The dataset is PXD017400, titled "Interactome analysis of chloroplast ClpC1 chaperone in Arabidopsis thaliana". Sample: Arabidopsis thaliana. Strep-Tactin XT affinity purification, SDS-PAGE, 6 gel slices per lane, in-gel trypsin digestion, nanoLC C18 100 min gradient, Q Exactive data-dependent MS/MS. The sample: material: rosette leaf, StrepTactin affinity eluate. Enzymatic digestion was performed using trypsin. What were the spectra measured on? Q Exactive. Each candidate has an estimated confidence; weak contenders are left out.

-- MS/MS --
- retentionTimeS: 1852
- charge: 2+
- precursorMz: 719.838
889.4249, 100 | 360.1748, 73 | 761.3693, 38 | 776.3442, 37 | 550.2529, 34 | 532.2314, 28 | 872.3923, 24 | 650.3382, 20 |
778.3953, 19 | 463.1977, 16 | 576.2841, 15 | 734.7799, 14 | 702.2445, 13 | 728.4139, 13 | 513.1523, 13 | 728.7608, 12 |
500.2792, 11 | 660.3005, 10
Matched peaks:
550.2529 y5
576.2841 b5
761.3693 b7 +GQ
889.4249 b8 +Q
532.2314 y5-H2O
660.3005 y6-H2O
872.3923 b8-NH3
463.1977 int(PSFM)
Plausible peptides:
1) LPSFMGQQPFDTA	85%
2) another sequence or form	15%
Theoretical neutral mass: 1437.6599 Da | Cleavages seen: 3 of 12 | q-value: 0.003 | Observed mass: 1437.661 Da